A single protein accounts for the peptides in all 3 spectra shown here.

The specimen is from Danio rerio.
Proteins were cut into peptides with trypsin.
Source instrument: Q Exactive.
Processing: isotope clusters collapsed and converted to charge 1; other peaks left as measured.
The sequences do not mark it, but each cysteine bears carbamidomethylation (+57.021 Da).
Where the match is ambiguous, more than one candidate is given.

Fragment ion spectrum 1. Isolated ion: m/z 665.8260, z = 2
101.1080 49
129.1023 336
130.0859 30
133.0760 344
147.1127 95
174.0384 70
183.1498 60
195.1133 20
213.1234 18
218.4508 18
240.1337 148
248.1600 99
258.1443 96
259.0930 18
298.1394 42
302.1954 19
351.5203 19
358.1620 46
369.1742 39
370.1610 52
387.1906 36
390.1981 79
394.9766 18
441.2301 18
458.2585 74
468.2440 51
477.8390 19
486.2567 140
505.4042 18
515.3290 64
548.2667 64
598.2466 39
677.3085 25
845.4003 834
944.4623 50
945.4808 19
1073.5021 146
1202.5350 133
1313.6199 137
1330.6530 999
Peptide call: KEEVPAENGETK
Certainty: secure, 99%
Competing matches: n/a
Ion assignments:
  101.1080 a1+
  129.1023 y1-H2O+
  130.0859 y1-NH3+
  147.1127 y1+
  240.1337 b2-H2O+
  248.1600 y2+
  258.1443 b2+
  259.0930 internal EE
  298.1394 internal PAE
  358.1620 internal EEV
  369.1742 b3-H2O+
  370.1610 b3-NH3+
  387.1906 b3+
  458.2585 a4+
  468.2440 b4-H2O+
  486.2567 b4+
  548.2667 y5+
  598.2466 internal PAENGE
  677.3085 y6+
  845.4003 y8+
  944.4623 y9+
  1073.5021 y10+
  1202.5350 y11+
  1330.6530 precursor+

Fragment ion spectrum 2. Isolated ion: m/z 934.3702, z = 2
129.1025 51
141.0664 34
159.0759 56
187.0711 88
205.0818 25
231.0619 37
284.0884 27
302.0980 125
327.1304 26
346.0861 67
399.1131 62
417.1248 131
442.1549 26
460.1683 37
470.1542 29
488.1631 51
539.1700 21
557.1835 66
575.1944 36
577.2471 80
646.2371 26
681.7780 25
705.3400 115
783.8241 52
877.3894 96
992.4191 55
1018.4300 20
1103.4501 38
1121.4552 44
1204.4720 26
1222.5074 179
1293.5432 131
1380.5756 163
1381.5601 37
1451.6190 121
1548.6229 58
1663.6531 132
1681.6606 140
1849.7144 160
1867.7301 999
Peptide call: ADDDASATEDGDKKEDGE
Certainty: secure, 99%
Competing matches: n/a
Ion assignments:
  159.0759 a2+
  187.0711 b2+
  205.0818 y2+
  231.0619 internal DD
  284.0884 b3-H2O+
  302.0980 b3+
  346.0861 internal DDD
  399.1131 b4-H2O+
  417.1248 b4+
  460.1683 a5+
  470.1542 b5-H2O+
  488.1631 b5+
  557.1835 b6-H2O+
  575.1944 b6+
  577.2471 y5+
  646.2371 b7+
  705.3400 y6+
  783.8241 y15++
  877.3894 y8+
  992.4191 y9+
  1103.4501 y10-H2O+
  1121.4552 y10+
  1222.5074 y11+
  1293.5432 y12+
  1380.5756 y13+
  1451.6190 y14+
  1548.6229 b15+
  1663.6531 b16+
  1681.6606 y16+
  1867.7301 precursor+

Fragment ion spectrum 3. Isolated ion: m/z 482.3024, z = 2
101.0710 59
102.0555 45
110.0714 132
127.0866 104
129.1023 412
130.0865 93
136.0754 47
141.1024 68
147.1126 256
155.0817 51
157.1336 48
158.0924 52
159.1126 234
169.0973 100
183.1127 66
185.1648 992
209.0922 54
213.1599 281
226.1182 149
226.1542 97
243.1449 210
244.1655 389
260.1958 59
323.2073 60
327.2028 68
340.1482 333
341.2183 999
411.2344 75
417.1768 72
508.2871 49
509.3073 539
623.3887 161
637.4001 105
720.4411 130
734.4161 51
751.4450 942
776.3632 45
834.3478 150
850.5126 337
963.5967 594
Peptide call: LVNKPAPPK
Certainty: secure, 99%
Competing matches: n/a
Ion assignments:
  129.1023 y1-H2O+
  130.0865 y1-NH3+
  141.1024 internal PA-CO
  147.1126 y1+
  169.0973 internal PA
  185.1648 a2+
  213.1599 b2+
  226.1542 y2-H2O+
  243.1449 internal NK
  244.1655 y2+
  323.2073 y3-H2O+
  327.2028 b3+
  341.2183 y3+
  411.2344 internal NKPA
  509.3073 y5+
  623.3887 b6+
  637.4001 y6+
  720.4411 b7+
  734.4161 y7-NH3+
  751.4450 y7+
  850.5126 y8+
  963.5967 precursor+

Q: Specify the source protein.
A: Non-histone chromosomal protein HMG-like (hmgn1b, A0A0R4IBX9).

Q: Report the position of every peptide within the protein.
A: LVNKPAPPK (23-31), KEEVPAENGETK (58-69), ADDDASATEDGDKKEDGE (70-87).

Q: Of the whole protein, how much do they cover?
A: The protein has 87 residues and they cover 39 of them (45%).